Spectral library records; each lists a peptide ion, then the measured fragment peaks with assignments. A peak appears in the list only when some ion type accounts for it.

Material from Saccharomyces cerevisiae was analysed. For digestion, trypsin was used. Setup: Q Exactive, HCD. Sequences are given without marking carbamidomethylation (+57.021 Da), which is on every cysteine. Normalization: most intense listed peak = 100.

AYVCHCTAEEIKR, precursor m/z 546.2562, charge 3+
136.076 85 imm(Y)
158.093 23 y1-17
175.119 39 y1
201.087 14 internal AE
207.113 100 a2
235.108 48 b2
298.097 27 internal CH
303.212 10 y2
334.176 10 b3
416.297 11 y3
522.579 20 y12^3
572.281 36 y9^2
643.789 14 y10-17^2
652.299 69 y10^2
674.380 15 y5
701.833 70 y11^2
745.421 15 y6
783.366 21 y12^2
846.469 17 y7
1006.500 25 y8
1143.569 10 y9
Est. probability: 99%